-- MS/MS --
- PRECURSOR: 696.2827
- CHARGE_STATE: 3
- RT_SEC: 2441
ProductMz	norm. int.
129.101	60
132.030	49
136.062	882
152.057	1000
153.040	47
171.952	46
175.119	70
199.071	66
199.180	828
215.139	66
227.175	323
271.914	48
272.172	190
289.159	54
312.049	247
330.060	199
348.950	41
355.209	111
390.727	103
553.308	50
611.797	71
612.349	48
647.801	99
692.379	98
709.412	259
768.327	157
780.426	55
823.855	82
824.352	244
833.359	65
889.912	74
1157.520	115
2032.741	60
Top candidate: LLEDS[+79.9663]ES[+79.9663]EDEAPPSRPR, fairly high
Elemental formula: C79H129N23O39P2
Theoretical neutral mass: 2085.8293 Da
Mass error: -1.5 ppm
Share of listed intensity explained: 35%
Backbone bonds with an ion: 5 of 16
Measured neutral mass: 2085.826 Da
Fragment ions:
- 175.119: y1
- 272.172: y2
- 709.412: y6
- 355.209: y6^2
- 390.727: y7^2
- 227.175: b2
- 692.379: y6-17
- 611.797: y11-98^2
- 199.180: a2

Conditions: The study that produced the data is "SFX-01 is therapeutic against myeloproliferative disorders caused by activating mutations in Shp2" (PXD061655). organism=Mus musculus. Sample details: material: CD11b+ myeloid bone marrow cells; genotype: Ptpn11 D61G heterozygous; time: 2 h; medium: serum-free medium; extract: TiO2-enriched phosphopeptides. Peptides were generated by digestion with trypsin. These spectra were measured on Q Exactive.